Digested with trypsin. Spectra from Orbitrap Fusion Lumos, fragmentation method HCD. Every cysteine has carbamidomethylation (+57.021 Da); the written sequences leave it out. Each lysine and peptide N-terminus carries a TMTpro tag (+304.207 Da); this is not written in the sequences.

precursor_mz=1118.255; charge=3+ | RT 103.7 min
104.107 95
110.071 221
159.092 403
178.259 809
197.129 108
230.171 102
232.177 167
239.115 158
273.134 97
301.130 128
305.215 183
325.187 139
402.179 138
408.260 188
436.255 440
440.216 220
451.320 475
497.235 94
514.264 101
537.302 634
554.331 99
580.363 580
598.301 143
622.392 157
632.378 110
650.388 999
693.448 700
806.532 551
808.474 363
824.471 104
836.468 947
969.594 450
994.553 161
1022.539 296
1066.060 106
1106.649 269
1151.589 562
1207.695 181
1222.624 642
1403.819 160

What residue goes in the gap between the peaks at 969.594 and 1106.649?
For a gap of 137.055, the match is histidine (H), with residue mass 137.059.

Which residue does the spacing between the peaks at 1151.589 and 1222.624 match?
The residue matching the gap of 71.035 is alanine (A), residue mass 71.037.

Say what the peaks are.
110.071 → Imm-H
159.092 → Imm-W
197.129 → internal PV
239.115 → internal TH
273.134 → internal HY-28
301.130 → internal HY
305.215 → tag ion
325.187 → internal PLN
402.179 → internal THY
408.260 → a1
436.255 → b1
440.216 → internal PLND
451.320 → y1
497.235 → internal PLNDG
537.302 → b2
580.363 → y2
598.301 → internal PVTHY
622.392 → a3
632.378 → b3-18
650.388 → b3
693.448 → y3
806.532 → y4
808.474 → a4
836.468 → b4
969.594 → y5
994.553 → a5
1022.539 → b5
1066.060 → y16(2+)
1106.649 → y6
1151.589 → b6
1207.695 → y7
1222.624 → b7
1403.819 → y9

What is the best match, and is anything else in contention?
1. MTLWWEAPLNDGCAPVTHYIIEK (confidence 99%)

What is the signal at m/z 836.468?
The peak at m/z 836.468 is assigned to b4, which represents the first 4 residues (MTLW), charge 1+.

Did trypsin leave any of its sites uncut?
Count: 0.

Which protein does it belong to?
Titin (Ttn, A2ASS6), residues 29858 to 29880.